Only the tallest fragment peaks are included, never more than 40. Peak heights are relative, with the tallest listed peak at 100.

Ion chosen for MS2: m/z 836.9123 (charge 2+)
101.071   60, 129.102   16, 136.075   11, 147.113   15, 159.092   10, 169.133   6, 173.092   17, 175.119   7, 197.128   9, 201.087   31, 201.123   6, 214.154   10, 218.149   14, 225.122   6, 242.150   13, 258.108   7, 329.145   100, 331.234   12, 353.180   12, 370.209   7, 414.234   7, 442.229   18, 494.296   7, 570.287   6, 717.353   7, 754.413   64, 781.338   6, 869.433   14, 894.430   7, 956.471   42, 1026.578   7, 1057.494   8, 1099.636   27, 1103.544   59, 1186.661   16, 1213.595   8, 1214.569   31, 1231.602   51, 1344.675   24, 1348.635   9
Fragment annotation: 101.071 immonium Q, 129.102 y1-H2O, 136.075 immonium Y, 147.113 y1, 173.092 a2, 201.087 b2, 201.123 y2-NH3, 214.154 internal-QI-CO, 218.149 y2, 242.150 internal-QI, 258.108 internal-EQ, 329.145 b3, 331.234 y3, 370.209 internal-QIQ, 414.234 a4, 442.229 b4, 494.296 y4, 570.287 b5, 717.353 b6, 754.413 y6, 869.433 y7, 956.471 y8, 1103.544 y9, 1213.595 y10-H2O, 1214.569 y10-NH3, 1231.602 y10, 1344.675 y11
ID: AEQIQFSDPYYLAK
Est. probability: 99%
Could also be: none
Calculated mass: 1671.8144 Da; Error: -2.6 ppm; Explained intensity: 83%; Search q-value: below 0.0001

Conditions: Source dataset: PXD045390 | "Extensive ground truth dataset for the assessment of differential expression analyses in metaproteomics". For digestion, trypsin was used. Instrument = Orbitrap Exploris 480; fragmentation = HCD.